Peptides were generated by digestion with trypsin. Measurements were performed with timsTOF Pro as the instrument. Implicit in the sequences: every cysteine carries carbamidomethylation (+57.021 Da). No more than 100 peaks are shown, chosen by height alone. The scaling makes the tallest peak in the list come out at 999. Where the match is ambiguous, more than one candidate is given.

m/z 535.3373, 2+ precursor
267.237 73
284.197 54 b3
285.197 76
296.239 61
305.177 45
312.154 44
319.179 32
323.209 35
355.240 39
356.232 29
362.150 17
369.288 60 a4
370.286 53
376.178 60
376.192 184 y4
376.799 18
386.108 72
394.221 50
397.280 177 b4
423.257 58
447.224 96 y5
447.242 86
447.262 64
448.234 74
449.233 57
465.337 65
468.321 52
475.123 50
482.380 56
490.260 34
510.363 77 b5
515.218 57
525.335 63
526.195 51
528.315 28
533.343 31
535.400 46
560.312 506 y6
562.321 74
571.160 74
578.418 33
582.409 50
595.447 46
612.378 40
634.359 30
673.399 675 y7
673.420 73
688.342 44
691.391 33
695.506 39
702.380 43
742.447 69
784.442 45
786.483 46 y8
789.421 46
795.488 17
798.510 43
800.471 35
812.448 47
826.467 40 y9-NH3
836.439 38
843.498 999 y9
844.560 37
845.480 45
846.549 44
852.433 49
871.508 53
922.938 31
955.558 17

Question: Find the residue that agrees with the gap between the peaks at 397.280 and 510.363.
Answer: That is a gap of 113.083, so it matches leucine or isoleucine (L/I) (residue mass 113.084).

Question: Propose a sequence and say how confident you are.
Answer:
#1 LIGLLIAGGSR (99%)

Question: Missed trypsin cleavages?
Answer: Zero.